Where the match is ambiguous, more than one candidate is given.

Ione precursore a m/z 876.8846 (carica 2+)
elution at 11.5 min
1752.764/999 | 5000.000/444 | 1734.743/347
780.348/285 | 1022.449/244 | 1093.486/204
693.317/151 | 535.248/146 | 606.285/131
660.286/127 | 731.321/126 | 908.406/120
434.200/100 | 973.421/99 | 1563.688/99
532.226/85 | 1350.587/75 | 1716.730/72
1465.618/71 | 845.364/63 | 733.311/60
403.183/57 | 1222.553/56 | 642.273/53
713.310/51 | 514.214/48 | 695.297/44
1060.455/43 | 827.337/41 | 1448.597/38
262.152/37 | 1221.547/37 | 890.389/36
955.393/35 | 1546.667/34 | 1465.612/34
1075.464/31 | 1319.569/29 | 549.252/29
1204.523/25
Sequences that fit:
- STVDEQANQSSATGDSR | firm, 99%
Modified residues: none
Formula: C66H109N23O33
Explained intensity: 74%
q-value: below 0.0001
Observed mass: 1751.755 Da
Residues the ladder does not order: S1-V3, G14-D15, S16-R17
Peak labels: 262.152 [y(2)], 403.183 [b(4)], 434.200 [y(4)], 514.214 [b(5)-H2O], 532.226 [b(5)], 535.248 [y(5)], 606.285 [y(6)], 642.273 [b(6)-H2O], 660.286 [b(6)], 693.317 [y(7)], 713.310 [b(7)-H2O], 731.321 [b(7)], 733.311 [y(14)++], 780.348 [y(8)], 845.364 [b(8)], 890.389 [y(9)-H2O], 908.406 [y(9)], 973.421 [b(9)], 1022.449 [y(10)], 1060.455 [b(10)], 1093.486 [y(11)], 1204.523 [y(12)-NH3], 1221.547 [y(12)], 1319.569 [b(13)], 1350.587 [y(13)], 1448.597 [y(14)-NH3], 1465.618 [y(14)], 1546.667 [y(15)-H2O], 1752.764 [p]

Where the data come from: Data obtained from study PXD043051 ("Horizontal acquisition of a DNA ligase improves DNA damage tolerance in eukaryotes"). The sample was prepared from Adineta vaga. The peptides result from digestion with trypsin. MS/MS acquired on timsTOF Pro.